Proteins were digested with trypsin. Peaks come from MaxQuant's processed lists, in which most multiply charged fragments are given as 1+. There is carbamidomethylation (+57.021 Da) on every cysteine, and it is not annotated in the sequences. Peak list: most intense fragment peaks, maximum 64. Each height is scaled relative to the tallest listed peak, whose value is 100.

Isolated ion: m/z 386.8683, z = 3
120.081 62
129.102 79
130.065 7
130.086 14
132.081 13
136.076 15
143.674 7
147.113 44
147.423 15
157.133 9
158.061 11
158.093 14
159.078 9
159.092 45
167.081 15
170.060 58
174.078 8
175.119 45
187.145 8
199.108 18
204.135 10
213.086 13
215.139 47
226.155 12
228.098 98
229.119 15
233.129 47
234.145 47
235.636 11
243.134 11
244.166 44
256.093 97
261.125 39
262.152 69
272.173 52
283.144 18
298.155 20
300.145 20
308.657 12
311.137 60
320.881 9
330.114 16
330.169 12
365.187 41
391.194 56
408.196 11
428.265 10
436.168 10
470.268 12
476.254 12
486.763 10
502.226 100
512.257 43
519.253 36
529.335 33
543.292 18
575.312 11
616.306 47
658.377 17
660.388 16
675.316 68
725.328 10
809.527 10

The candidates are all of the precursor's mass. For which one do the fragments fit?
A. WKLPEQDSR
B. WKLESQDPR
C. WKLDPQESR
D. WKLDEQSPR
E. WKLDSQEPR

Best fit: C
Tally of matched b and y ions: 5 for A, 5 for B, 10 for C, 8 for D and 8 for E.

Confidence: confident
Assignments: y4-NH3 at 502.226, y2 at 262.152, y3 at 391.194, y5 at 616.306, W immonium at 159.092, y1 at 175.119, y4 at 519.253, b2-NH3 at 298.155, y5-NH3++ at 300.145, b4 at 543.292, b2++ at 158.093, y5++ at 308.657, b3 at 428.265, y8++ at 486.763